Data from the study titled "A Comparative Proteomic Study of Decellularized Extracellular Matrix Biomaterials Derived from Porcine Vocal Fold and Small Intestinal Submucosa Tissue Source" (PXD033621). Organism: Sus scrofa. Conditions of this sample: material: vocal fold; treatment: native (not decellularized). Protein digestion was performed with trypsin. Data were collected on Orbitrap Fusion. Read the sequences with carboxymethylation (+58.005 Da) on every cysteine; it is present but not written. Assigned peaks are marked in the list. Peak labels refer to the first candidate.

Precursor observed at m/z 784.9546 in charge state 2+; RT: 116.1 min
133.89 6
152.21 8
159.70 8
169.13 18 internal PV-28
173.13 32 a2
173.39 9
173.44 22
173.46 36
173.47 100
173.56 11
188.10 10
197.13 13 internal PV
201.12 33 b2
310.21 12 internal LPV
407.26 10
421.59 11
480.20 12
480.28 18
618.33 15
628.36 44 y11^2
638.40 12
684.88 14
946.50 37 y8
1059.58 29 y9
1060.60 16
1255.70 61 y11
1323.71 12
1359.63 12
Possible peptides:
- SILPVLSQLSELNR	good
Modifications: none
Molecular formula: C69H121N19O22
Calculated mass: 1567.8934 Da
Mass error: +0.8 ppm
Share of listed intensity explained: 45%
Bonds covered: 4 of 13
Measured neutral mass: 1567.895 Da
Order taken from the database: S1-I2, P4-V5, S7-R14